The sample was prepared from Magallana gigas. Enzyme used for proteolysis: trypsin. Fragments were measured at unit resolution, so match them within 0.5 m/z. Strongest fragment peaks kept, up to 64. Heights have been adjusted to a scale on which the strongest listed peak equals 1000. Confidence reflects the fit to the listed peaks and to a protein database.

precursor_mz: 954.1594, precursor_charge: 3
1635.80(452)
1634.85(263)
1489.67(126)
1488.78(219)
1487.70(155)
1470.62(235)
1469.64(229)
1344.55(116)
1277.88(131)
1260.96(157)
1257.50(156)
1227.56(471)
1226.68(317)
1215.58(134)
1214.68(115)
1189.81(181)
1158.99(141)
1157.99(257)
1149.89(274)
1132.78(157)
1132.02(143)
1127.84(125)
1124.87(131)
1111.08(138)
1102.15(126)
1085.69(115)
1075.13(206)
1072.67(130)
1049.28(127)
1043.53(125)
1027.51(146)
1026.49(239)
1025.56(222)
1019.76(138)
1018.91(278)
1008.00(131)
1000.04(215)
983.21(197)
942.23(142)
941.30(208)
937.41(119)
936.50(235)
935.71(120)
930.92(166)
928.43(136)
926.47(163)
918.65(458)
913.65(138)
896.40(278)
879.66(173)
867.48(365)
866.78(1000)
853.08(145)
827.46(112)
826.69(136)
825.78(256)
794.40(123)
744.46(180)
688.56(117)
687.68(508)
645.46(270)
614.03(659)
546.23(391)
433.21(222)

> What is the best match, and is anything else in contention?
DLLEQLLAEMTTEFPGLSQVVIEER - near certain, 99%

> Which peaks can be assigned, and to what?
y3 at 433.21, y4 at 546.23, y11²⁺ at 614.03, y5 at 645.46, y12²⁺ at 687.68, y6 at 744.46, y15²⁺ at 853.08, b15²⁺ at 866.78, b8 at 896.40, y16²⁺ at 918.65, y17²⁺ at 983.21, y18²⁺ at 1018.91, b9 at 1025.56, y9 at 1072.67, y19²⁺ at 1075.13, y20²⁺ at 1132.02, b21²⁺ at 1157.99, b22²⁺ at 1214.68, y11 at 1226.68, b11 at 1257.50, b13 at 1487.70, b14 at 1634.85

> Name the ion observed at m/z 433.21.
m/z 433.21 = y3; the last 3 residues (EER), charge 1+.